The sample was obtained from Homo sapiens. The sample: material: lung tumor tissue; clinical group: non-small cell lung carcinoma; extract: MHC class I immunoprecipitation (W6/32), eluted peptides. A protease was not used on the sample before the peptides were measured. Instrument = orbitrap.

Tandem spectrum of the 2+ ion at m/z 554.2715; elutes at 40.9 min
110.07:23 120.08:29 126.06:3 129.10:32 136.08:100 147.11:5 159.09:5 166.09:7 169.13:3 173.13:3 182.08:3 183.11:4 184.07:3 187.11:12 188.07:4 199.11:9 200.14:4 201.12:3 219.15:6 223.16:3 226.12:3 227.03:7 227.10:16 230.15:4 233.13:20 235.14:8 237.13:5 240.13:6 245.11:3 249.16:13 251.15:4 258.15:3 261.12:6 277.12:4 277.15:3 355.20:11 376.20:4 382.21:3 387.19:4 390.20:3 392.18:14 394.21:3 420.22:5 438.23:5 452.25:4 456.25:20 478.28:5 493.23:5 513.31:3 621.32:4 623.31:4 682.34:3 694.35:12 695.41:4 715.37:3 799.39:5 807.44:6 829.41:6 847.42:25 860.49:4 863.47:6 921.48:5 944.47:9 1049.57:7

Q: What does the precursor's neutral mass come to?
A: Result 1106.528 Da; calc: (m/z − 1.00728) × 2.

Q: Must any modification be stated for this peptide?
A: No, nothing to report.

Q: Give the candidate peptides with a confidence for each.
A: {"YPPEKTPEF": 0.99}

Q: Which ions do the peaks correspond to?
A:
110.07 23 unassigned
120.08 29 immonium F
126.06 3 unassigned
129.10 32 unassigned
136.08 100 immonium Y
147.11 5 unassigned
159.09 5 unassigned
166.09 7 y1+
169.13 3 unassigned
173.13 3 unassigned
182.08 3 unassigned
183.11 4 unassigned
184.07 3 unassigned
187.11 12 unassigned
188.07 4 unassigned
199.11 9 internal TP
200.14 4 unassigned
201.12 3 unassigned
219.15 6 unassigned
223.16 3 unassigned
226.12 3 unassigned
227.03 7 unassigned
227.10 16 internal PE
230.15 4 internal KT
233.13 20 a2+
235.14 8 unassigned
237.13 5 unassigned
240.13 6 internal EK-H2O
245.11 3 unassigned
249.16 13 unassigned
251.15 4 unassigned
258.15 3 internal EK
261.12 6 b2+
277.12 4 y2-H2O+
277.15 3 unassigned
355.20 11 internal PEK
376.20 4 unassigned
382.21 3 unassigned
387.19 4 unassigned
390.20 3 unassigned
392.18 14 y3+
394.21 3 unassigned
420.22 5 unassigned
438.23 5 unassigned
452.25 4 internal PPEK
456.25 20 internal PEKT
478.28 5 unassigned
493.23 5 y4+
513.31 3 unassigned
621.32 4 y5+
623.31 4 unassigned
682.34 3 internal PEKTPE
694.35 12 unassigned
695.41 4 unassigned
715.37 3 unassigned
799.39 5 unassigned
807.44 6 unassigned
829.41 6 y7-H2O+
847.42 25 y7+
860.49 4 unassigned
863.47 6 unassigned
921.48 5 unassigned
944.47 9 y8+
1049.57 7 unassigned

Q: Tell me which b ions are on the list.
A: b2.

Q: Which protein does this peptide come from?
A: JmjC domain-containing protein 8 (JMJD8, Q96S16), residues 198 to 206.